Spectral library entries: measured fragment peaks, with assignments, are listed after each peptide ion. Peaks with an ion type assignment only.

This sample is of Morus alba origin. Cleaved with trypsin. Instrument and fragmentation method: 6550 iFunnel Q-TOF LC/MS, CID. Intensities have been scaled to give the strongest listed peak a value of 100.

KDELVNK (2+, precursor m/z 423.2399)
72.081 6 imm(V)
84.081 74 imm(K-NH3)
129.101 100 y1-H2O
130.085 35 y1-NH3
147.111 55 y1
226.116 7 b2-H2O
244.125 38 b2
261.156 27 y2
373.165 29 b3
414.724 55 parent-NH3 2+
469.219 7 b4-NH3
486.250 28 b4
602.353 13 y5
700.332 7 y6-NH3
717.379 42 y6
Conf.: 99%

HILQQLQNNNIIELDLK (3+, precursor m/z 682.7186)
84.044 39 imm(E-H2O)
86.095 100 imm(L/I)
101.069 47 imm(Q)
147.110 17 y1
251.148 39 b2
260.193 19 y2
310.677 11 b5 2+
367.223 12 b6 2+
488.304 14 y4
536.298 12 y9 2+
545.293 17 b9 2+
602.317 37 b10 2+
617.347 38 y5
620.349 29 b5
657.364 11 y11 2+
658.848 17 b11 2+
730.431 50 y6
733.439 19 b6
861.485 17 b7
957.560 18 y8
1185.640 14 y10
1313.723 12 y11
Conf.: 99%

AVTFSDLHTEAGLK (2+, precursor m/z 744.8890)
60.044 14 imm(S)
72.081 35 imm(V)
130.085 29 y1-NH3
143.117 100 a2
147.111 43 y1
171.110 62 b2
317.213 36 y3
336.151 25 int TFS
478.264 21 a5
488.250 19 b5-H2O
506.255 30 b5
517.286 18 y5
609.296 21 y11 2+
618.345 26 y6
659.837 70 y12 2+
716.353 14 b7-H2O
735.883 53 parent-H2O 2+
755.400 24 y7
868.471 18 y8
983.503 24 y9
1070.551 39 y10
1172.566 19 b11
1211.550 16 b12-H2O
1318.658 17 y12
Conf.: 99%

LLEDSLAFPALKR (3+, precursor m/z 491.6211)
70.064 8 imm(P)
86.096 100 imm(L/I)
120.081 24 imm(F)
175.117 5 y1
199.182 34 a2
227.174 60 b2
366.233 5 y6 2+
584.383 15 y5
614.838 5 y11-H2O 2+
615.318 5 y11-NH3 2+
623.841 45 y11 2+
671.363 4 b6
680.384 15 y12 2+
731.467 9 y6
802.488 6 y7
Conf.: 99%